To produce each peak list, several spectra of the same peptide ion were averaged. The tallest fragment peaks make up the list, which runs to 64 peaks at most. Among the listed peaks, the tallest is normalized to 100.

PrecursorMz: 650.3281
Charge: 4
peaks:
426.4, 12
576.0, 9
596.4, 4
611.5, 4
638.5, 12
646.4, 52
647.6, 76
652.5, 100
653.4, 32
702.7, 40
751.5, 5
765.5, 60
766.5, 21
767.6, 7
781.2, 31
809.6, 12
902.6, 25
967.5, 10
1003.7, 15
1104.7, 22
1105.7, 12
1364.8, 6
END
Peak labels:
m/z 611.5: y17^3
m/z 652.5: y6
m/z 653.4: y6+i
m/z 702.7: y13^2
m/z 765.5: y7
m/z 766.5: y7+i
m/z 781.2: y21^3
m/z 902.6: y8
m/z 1003.7: y9
m/z 1104.7: y10
m/z 1105.7: y10+i
m/z 1364.8: b12-NH3
Proposed sequence: QESERHTDVIDAITTHLGIGSYR
Match confidence: high
PTMs: none | Share of listed intensity explained: 65%

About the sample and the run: Sampled organism(s): Zea mays. Dissociation method: HCD. Expect fragment mass errors of up to 0.5 m/z.